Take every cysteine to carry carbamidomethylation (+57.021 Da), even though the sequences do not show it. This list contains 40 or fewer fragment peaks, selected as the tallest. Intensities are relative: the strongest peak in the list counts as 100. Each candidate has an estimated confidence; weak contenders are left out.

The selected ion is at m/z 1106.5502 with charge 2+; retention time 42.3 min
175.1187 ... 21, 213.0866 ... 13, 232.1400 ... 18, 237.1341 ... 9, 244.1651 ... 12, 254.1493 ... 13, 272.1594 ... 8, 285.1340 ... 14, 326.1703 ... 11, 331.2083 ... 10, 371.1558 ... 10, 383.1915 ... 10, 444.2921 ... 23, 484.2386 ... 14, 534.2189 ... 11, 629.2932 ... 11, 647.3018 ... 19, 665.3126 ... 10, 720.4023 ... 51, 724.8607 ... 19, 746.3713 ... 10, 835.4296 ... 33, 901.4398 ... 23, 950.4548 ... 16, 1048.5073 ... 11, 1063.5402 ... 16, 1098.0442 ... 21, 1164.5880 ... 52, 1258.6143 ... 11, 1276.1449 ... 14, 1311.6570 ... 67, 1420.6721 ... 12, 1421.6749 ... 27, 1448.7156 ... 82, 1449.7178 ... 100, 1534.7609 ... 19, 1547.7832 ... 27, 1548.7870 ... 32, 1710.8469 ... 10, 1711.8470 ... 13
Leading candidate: LGTETYVHFTLDDFELVGR
Est. probability: 99%
Modifications: none
Calculated mass: 2211.0848 Da
Intensity explained: 85%
Backbone bonds with an ion: 14 of 18
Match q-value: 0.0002
Order not shown by the fragments: L1-T3, E4-T5, F14-E15
Fragment matches: y1 175.1187; y2 232.1400; int(VH) 237.1341; a3 244.1651; b3-H2O 254.1493; b3 272.1594; int(HF) 285.1340; y3 331.2083; b4-H2O 383.1915; y4 444.2921; b5-H2O 484.2386; b6-H2O 647.3018; b6 665.3126; y6 720.4023; y12++ 724.8607; b7-H2O 746.3713; y7 835.4296; b8 901.4398; y8 950.4548; b9 1048.5073; y9 1063.5402; p-NH3++ 1098.0442; y10 1164.5880; y11 1311.6570; y12 1448.7156; y12 13C 1449.7178; y13 1547.7832; y13 13C 1548.7870; y14 1710.8469; y14 13C 1711.8470

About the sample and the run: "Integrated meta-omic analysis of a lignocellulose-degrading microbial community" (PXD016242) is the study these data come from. Recorded for this sample: organism: SEM1b microbial consortium (Ruminiclostridium thermocellum, Coprothermobacter proteolyticus, Methanothermobacter thermautotrophicus and others); material: cells from culture; medium: spruce cellulose medium; time: 18 h. The proteins had been digested by trypsin. Run on Q Exactive, fragmented with HCD.